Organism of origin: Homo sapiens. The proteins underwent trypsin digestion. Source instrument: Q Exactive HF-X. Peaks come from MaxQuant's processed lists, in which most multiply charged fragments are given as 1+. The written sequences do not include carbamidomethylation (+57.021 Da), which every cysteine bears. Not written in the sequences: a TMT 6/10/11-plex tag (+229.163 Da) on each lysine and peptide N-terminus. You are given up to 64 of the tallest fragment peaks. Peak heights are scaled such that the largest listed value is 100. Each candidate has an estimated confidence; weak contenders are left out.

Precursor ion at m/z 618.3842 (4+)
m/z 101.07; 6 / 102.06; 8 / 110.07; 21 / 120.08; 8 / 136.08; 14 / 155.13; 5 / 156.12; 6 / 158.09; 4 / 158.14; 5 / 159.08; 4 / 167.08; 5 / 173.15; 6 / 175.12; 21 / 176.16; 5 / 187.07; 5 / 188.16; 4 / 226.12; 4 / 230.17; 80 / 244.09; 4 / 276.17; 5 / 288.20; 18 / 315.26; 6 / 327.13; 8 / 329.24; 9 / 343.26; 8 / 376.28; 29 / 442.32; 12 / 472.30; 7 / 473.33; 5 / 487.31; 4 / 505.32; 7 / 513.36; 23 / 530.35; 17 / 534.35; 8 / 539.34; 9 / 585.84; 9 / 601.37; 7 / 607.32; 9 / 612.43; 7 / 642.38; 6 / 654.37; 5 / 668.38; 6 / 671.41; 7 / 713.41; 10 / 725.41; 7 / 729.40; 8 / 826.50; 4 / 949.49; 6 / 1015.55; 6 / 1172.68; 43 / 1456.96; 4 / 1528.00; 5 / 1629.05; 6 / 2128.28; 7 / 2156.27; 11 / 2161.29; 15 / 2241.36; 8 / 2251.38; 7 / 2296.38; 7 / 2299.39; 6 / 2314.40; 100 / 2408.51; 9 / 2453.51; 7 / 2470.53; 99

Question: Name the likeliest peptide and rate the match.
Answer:
1. IEQELTAAKKHGTK (prob. 99%)

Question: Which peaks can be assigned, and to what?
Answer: 2470.53 [prec]; 230.17 [whole tag]; 376.28 [y1]; 110.07 [imm H]; 534.35 [y3]; 729.40 [b4]; 343.26 [b1]; 102.06 [imm E]; 2128.28 [y13]; 472.30 [b2]; 671.41 [y4]; 315.26 [a1]; 101.07 [imm Q]; 1629.05 [y9]; 1528.00 [y8]; 1456.96 [y7]

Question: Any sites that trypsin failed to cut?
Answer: 2 altogether: after K9 and K10.

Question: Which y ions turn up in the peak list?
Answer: y1, y3, y4, y7, y8, y9 and y13.

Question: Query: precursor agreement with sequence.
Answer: A theoretical m/z of 618.3845 puts the error at -0.5 ppm.

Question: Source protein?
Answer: Charged multivesicular body protein 4b (CHMP4B, Q9H444), residues 47 to 60.